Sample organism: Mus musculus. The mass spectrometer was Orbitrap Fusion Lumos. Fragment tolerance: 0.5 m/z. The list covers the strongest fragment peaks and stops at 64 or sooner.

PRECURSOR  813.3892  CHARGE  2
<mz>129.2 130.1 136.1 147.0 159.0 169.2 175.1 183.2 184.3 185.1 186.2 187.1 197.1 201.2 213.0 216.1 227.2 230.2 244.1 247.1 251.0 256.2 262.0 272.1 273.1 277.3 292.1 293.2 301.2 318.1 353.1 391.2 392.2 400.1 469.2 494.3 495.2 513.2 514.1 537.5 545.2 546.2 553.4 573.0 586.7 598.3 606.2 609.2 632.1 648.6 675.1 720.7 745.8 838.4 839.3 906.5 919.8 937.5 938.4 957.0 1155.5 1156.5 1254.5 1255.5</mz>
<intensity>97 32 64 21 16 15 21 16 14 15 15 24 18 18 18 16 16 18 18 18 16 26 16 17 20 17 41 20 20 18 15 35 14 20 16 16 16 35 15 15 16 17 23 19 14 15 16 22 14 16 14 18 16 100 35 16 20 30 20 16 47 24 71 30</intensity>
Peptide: Y(ph)KVCDVPLDQLPR
Probability: 55%
Other candidates: KY(ph)VCDVPLDQLPR 40%
The order of two neighbouring residues is in doubt.
Measured neutral mass: 1624.764 Da
Identified fragments, assuming the first:
ion	m/z
y7	838.4
y11	1254.5
y10	1155.5
y4	513.2
y7 13C	839.3
y8	937.5
y11 13C	1255.5
y10 13C	1156.5
y1	175.1
y8 13C	938.4
y2	272.1
a4	546.2
y8++	469.2
a1	216.1
y4 13C	514.1